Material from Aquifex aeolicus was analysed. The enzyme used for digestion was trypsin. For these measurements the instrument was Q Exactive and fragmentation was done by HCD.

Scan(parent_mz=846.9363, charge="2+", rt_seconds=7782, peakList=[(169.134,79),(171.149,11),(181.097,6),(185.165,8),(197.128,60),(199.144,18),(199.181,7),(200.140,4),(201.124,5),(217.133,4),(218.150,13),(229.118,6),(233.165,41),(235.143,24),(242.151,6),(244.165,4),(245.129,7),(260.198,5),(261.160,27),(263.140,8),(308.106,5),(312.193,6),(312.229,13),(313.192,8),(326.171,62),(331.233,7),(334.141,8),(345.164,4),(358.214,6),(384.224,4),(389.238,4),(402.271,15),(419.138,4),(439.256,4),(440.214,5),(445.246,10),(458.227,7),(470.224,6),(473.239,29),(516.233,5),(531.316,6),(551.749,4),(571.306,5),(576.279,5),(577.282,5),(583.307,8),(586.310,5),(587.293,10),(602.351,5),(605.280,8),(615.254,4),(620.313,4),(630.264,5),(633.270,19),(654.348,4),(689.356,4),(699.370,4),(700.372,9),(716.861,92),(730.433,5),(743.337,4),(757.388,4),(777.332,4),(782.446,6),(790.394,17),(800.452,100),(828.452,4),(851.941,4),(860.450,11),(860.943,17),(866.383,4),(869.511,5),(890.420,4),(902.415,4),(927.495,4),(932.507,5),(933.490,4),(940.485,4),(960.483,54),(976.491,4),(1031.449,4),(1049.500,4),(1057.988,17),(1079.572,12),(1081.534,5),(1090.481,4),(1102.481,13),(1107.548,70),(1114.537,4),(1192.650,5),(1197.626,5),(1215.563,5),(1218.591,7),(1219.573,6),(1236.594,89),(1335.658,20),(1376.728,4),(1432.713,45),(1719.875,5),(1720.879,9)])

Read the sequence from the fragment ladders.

For precursor m/z 846.9363 and charge 2+: neutral mass 1691.858 Da.

Beginning at water plus a proton (19.018), read the y ions from the C-terminus:
y2 218.150: +199.132 = possibly A + K (order not shown)
y3 331.233: +113.083 = L/I
y4 402.271: +71.038 = A
y5 531.316: +129.045 = E
y6 602.351: +71.035 = A
y8 800.452: +198.101 = possibly P + T (order not shown)
y9 960.483: +160.031 = C(+57.02)
y10 1107.548: +147.065 = F
y11 1236.594: +129.046 = E
y12 1335.658: +99.064 = V
y13 1432.713: +97.055 = P
Subtracting the last y ion from MH+: 260.15 = possibly F + L/I (order not shown)

The b ions, taken from the N-terminus, build up from a proton (1.007):
b2 261.160: +260.153 = possibly F + L/I (order not shown)
b3 358.214: +97.054 = P

Result: [260.153 Da]PVEFC[Carbamidomethyl][198.101 Da]AEAL[199.132 Da], incomplete where a mass is shown. L = Leu or Ile.

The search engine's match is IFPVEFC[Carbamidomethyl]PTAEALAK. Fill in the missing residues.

IF weighs 260.152, for the gap of 260.153.
PT weighs 198.100, for the gap of 198.101.
AK weighs 199.132, for the gap of 199.132.
Peptide mass: 1691.859 Da (calculated).

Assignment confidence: 99%
Matched peaks: [(169.134, "internal PV-CO"), (197.128, "internal PV"), (200.140, "y2-H2O"), (201.124, "y2-NH3"), (217.133, "internal FP-CO"), (218.150, "y2"), (229.118, "internal VE"), (233.165, "a2"), (245.129, "internal FP"), (261.160, "b2"), (308.106, "internal FC[Carbamidomethyl]"), (326.171, "internal PVE"), (331.233, "y3"), (358.214, "b3"), (402.271, "y4"), (470.224, "internal PTAEA"), (473.239, "internal FPVE"), (531.316, "y5"), (583.307, "internal PTAEAL"), (602.351, "y6"), (633.270, "internal PVEFC[Carbamidomethyl]"), (716.861, "y13^2"), (782.446, "y8-H2O"), (790.394, "y14^2"), (800.452, "y8"), (960.483, "y9"), (1107.548, "y10"), (1218.591, "y11-H2O"), (1219.573, "y11-NH3"), (1236.594, "y11"), (1335.658, "y12"), (1432.713, "y13")]